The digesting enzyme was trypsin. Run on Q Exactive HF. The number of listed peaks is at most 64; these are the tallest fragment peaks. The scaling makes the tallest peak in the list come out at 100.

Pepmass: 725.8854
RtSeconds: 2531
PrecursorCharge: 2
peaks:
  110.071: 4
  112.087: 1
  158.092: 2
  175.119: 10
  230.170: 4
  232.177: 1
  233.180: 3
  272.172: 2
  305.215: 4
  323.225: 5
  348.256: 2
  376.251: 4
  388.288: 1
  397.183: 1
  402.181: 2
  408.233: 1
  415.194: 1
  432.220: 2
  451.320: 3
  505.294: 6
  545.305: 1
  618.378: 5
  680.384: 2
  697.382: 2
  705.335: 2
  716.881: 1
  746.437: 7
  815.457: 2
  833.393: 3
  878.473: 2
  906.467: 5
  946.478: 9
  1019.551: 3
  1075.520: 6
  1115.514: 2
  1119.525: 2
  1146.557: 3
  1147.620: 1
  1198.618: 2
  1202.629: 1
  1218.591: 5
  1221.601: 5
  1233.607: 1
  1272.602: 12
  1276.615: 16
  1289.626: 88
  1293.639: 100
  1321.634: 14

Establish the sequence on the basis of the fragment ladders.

Given a precursor m/z of 725.8854 and a charge of 2+, the neutral mass equals 1449.756 Da.

The y series is read from the C-terminus and starts from water plus a proton (19.018):
y1 175.119: +156.101 = R
y3 432.220: +257.101 = a gap (could be A + W, or C(+57.02) + P, or E + Q, in either order)
y4 545.305: +113.085 = L/I
y5 705.335: +160.030 = C(+57.02)
y6 833.393: +128.058 = Q
y7 946.478: +113.085 = L/I
y8 1075.520: +129.042 = E
The whole peptide (MH+) lies 375.24 above the last y ion, matching A with the terminal +304.21

b series, N-terminal end first, starting from the mass of a proton (1.007):
b1 376.251: +375.244 = A with the terminal +304.21
b2 505.294: +129.043 = E
b3 618.378: +113.084 = L/I
b4 746.437: +128.059 = Q
b5 906.467: +160.030 = C(+57.02)
b6 1019.551: +113.084 = L/I
b7 1147.620: +128.069 = Q
Final b -> MH+ less water: 285.13 = a gap (could be E + R, or V + W, in either order)

Given the precursor mass, the b ion at 1147.620 and the y ion at 175.119 break bonds that are 129.03 apart: E

Sequence matched: [TMTpro]-AEIQC[Carbamidomethyl]LQER (theoretical mass 1449.757 Da). The ladders do not distinguish L from I.

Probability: 0.99
Assignments: y1 175.119 | y3 432.220 | y4 545.305 | y5 705.335 | y6 833.393 | y7 946.478 | y8 1075.520 | b1 376.251 | b2 505.294 | b3 618.378 | b4 746.437 | b5 906.467 | b6 1019.551 | b7 1147.620 | y1-NH3 158.092 | y3-NH3 415.194 | a1 348.256 | a5 878.473 | p-H2O++ 716.881 | imm. R-NH3 112.087 | intact tag 305.215